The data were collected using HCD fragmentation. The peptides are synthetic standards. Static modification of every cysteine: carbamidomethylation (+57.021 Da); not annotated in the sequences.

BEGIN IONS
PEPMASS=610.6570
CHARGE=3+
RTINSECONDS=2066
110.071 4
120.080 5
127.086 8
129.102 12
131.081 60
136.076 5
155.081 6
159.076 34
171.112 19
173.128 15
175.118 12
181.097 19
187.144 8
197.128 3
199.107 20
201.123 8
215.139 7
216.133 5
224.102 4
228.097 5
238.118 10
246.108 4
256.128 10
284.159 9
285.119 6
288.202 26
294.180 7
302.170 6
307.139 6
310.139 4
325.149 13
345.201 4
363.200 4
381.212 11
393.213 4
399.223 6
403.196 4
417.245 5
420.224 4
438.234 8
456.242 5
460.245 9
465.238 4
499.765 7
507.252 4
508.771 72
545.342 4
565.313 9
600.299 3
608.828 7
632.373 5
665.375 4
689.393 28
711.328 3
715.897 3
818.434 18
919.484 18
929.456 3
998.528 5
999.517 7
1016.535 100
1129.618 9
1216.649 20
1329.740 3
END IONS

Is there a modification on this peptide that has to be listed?
No.

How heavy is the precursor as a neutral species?
1828.949 Da. Working: subtract the proton mass 1.00728 from the m/z, then multiply by 3.

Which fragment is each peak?
internal-GP-CO 127.086
a2 131.081
internal-GP 155.081
b2 159.076
internal-PT-CO 171.112
internal-LS-CO 173.128
y1 175.118
internal-PT-H2O 181.097
internal-TL-CO 187.144
internal-TL-H2O 197.128
internal-PT 199.107
internal-LS 201.123
internal-TL 215.139
internal-SK 216.133
b3-H2O 228.097
internal-GPT-H2O 238.118
b3 246.108
internal-GPT 256.128
internal-TLS-H2O 284.159
b4-H2O 285.119
y2 288.202
internal-TLS 302.170
y6(2+) 345.201
internal-PTLS 399.223
y3 417.245
y8(2+) 460.245
y9-H2O(2+) 499.765
y9(2+) 508.771
y4 545.342
y10(2+) 565.313
internal-PTEGSK 600.299
y11(2+) 608.828
y5 632.373
y12(2+) 665.375
y6 689.393
y13(2+) 715.897
y7 818.434
y8 919.484
y9-H2O 998.528
y9-NH3 999.517
y9 1016.535
y10 1129.618
y11 1216.649
y12 1329.740

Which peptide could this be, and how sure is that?
SASGPTLSLPTEGSKEIR [almost certain]

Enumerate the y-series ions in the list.
y1, y2, y3, y4, y5, y6, y7, y8, y9, y10, y11, y12 and y13.

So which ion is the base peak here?
m/z 1016.535 is due to y9, that is, the last 9 residues (PTEGSKEIR), charge 1+.

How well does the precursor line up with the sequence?
Theory gives m/z 610.6583; the error is then -2.1 ppm.

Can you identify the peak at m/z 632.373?
The ion y5 accounts for m/z 632.373: the last 5 residues (SKEIR), charge 1+.